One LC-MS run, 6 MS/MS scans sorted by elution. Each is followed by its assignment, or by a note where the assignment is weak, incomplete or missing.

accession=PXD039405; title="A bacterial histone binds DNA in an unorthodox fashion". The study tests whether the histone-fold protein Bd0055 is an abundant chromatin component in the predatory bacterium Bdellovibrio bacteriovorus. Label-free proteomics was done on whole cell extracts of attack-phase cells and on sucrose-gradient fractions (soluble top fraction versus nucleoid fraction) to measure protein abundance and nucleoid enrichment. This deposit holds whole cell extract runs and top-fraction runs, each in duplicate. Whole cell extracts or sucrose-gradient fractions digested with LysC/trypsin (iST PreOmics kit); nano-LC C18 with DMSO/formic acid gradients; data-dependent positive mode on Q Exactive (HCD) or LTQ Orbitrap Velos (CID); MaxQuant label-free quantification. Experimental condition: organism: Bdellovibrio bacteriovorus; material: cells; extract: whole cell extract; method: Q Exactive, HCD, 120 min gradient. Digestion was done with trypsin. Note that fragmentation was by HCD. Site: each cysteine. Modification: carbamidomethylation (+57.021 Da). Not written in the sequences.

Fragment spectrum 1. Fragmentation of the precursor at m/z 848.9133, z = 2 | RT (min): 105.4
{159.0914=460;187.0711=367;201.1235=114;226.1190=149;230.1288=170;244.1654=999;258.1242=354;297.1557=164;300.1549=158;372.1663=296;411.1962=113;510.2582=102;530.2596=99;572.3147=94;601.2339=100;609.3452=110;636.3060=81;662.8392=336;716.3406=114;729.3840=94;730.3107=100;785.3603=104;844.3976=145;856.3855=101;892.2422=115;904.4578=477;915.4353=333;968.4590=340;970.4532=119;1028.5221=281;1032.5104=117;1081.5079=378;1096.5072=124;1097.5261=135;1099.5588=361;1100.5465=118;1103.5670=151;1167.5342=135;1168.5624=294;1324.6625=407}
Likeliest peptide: WANPQALAQWNGDPK as its M+1 isotope, almost certain
Modifications: none | Calculated mass: 1694.8165 Da | Matched intensity: 53% | Neutral mass: 1695.812 Da (M+1 peak)
Ion assignments: 159.0914 is W immonium; 226.1190 is int. PQ; 230.1288 is a(2); 244.1654 is y(2); 258.1242 is b(2); 297.1557 is int. PQA; 372.1663 is b(3); 530.2596 is y(5); 662.8392 is y(12)++; 716.3406 is y(6); 844.3976 is y(7); 915.4353 is y(8); 1028.5221 is y(9); 1099.5588 is y(10); 1324.6625 is y(12)

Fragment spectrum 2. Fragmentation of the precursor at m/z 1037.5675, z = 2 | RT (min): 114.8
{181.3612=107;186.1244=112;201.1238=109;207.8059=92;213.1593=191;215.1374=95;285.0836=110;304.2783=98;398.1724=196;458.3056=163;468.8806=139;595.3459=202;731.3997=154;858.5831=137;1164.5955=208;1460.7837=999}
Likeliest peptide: LVVETAPAKFDESIDVALR as its M+1 isotope, about even
Neutral mass: 2073.120 Da (M+1 peak)
Ion assignments: 201.1238 is int. SI; 213.1593 is b(2); 458.3056 is y(4); 595.3459 is b(6)-H2O; 1164.5955 is y(10); 1460.7837 is y(13)

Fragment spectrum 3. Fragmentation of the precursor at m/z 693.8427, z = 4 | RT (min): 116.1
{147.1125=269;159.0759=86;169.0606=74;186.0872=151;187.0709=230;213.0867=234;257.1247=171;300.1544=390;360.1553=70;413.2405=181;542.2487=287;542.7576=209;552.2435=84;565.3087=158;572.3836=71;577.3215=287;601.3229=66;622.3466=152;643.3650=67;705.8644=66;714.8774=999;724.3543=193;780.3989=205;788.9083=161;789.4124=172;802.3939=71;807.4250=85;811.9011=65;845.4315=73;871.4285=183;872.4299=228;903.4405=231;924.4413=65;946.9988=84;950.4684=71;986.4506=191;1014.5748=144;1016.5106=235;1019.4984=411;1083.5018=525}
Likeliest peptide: GELLLTHLHEGIDMQPDFM[+15.9949]SETLK as its M+2 isotope, almost certain
Modifications: oxidation on M19 | Calculated mass: 2769.3354 Da | Matched intensity: 70% | Neutral mass: 2771.342 Da (M+2 peak)
Ion assignments: 147.1125 is y(1); 159.0759 is a(2); 169.0606 is b(2)-H2O; 187.0709 is b(2); 213.0867 is int. PD; 300.1544 is b(3); 360.1553 is int. PDF; 413.2405 is b(4); 542.2487 is y(9)++; 577.3215 is y(5); 705.8644 is b(13)-H2O++; 714.8774 is b(13)++; 724.3543 is y(6); 780.3989 is b(14)++; 807.4250 is y(7)-CH4SO; 871.4285 is y(7); 872.4299 is y(7) isotope; 950.4684 is b(17)++; 986.4506 is y(8); 1014.5748 is b(9); 1019.4984 is y(9)-CH4SO; 1083.5018 is y(9)

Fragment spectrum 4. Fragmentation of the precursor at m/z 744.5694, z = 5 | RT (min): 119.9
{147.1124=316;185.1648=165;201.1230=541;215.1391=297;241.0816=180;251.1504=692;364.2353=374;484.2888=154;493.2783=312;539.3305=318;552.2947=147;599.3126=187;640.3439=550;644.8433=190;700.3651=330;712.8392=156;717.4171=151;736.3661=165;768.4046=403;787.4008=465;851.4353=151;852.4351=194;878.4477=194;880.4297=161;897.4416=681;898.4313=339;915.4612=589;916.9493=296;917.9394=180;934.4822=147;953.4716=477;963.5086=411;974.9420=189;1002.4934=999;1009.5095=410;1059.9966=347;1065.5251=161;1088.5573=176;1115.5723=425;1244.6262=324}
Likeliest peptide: LHLEFQEPLASHWIQMNVNGQELSQSTDSHLK as its M+2 isotope, more likely than not; LHLEFQEPLASHWIQMNVN[+0.9840]GQELSQSTDSHLK as its M+1 isotope, less likely; LHLEFQEPLASHWIQMN[+0.9840]VNGQELSQSTDSHLK as its M+1 isotope, less likely
The extra dalton could be deamidation or an isotope peak.
Neutral mass: 3717.811 Da (M+2 peak)
Ion assignments under the best match: 147.1124 is y(1); 201.1230 is int. LS; 251.1504 is b(2); 364.2353 is b(3); 484.2888 is y(4); 493.2783 is b(4); 599.3126 is y(5); 640.3439 is b(5); 700.3651 is y(6); 768.4046 is b(6); 787.4008 is y(7); 851.4353 is b(14)++; 880.4297 is b(7)-NH3; 897.4416 is b(7); 898.4313 is y(8)-NH3; 915.4612 is y(8); 1002.4934 is y(9); 1115.5723 is y(10); 1244.6262 is y(11)

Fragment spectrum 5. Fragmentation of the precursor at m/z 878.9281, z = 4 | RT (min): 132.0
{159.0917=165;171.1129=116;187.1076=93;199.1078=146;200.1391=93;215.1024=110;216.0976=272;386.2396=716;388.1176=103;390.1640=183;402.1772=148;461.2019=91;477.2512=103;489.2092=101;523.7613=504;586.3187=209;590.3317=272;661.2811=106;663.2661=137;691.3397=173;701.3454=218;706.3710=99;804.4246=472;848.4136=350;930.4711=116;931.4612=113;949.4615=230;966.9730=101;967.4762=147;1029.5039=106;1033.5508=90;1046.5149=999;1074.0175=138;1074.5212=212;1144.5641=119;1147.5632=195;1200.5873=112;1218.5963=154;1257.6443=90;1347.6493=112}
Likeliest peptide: VDPELHIPENIEEM[+15.9949]LSVNAFATPTFDAEPAAK as its M+1 isotope, highly likely
Modifications: oxidation on M14 | Calculated mass: 3510.6865 Da | Matched intensity: 75% | Neutral mass: 3511.683 Da (M+1 peak)
Ion assignments: 171.1129 is int. TP-CO; 187.1076 is a(2); 199.1078 is int. TP; 200.1391 is y(2)-H2O; 215.1024 is b(2); 386.2396 is y(4); 461.2019 is int. PTFD; 523.7613 is y(10)++; 586.3187 is y(6); 590.3317 is int. PELHI; 661.2811 is int. PTFDAE; 691.3397 is b(6); 701.3454 is y(7); 804.4246 is b(7); 848.4136 is y(8); 949.4615 is y(9); 1046.5149 is y(10); 1074.0175 is b(19)++; 1074.5212 is b(19)++ isotope; 1144.5641 is b(10); 1147.5632 is y(11); 1200.5873 is y(12)-H2O; 1218.5963 is y(12); 1257.6443 is b(11); 1347.6493 is y(13)-H2O

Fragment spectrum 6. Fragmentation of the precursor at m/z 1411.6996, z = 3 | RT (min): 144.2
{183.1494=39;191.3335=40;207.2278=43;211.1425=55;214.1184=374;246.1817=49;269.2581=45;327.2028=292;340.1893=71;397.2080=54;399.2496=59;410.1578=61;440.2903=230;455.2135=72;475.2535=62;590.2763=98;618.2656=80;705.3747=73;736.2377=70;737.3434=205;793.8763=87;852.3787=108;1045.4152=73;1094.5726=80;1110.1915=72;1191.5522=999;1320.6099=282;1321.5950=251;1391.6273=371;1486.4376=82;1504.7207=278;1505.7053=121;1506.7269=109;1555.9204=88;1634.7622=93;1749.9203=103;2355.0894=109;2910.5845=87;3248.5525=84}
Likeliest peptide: VNILVNFFGKPEEYVFGDFNGPLELAEPIEDFDNDVK as its M+3 isotope, more likely than not; VNILVNFFGKPEEYVFGDFN[+0.9840]GPLELAEPIEDFDNDVK as its M+2 isotope, less likely
The extra dalton could be deamidation or an isotope peak.
Neutral mass: 4232.077 Da (M+3 peak)
Ion assignments under the best match: 183.1494 is int. PL-CO; 211.1425 is int. PL; 214.1184 is b(2); 246.1817 is y(2); 327.2028 is b(3); 340.1893 is int. PLE; 397.2080 is int. GPLE; 440.2903 is b(4); 455.2135 is int. PIED; 475.2535 is y(4); 590.2763 is y(5); 737.3434 is y(6); 852.3787 is y(7); 1191.5522 is y(10); 1320.6099 is y(11); 1391.6273 is y(12); 1504.7207 is y(13); 1749.9203 is b(15)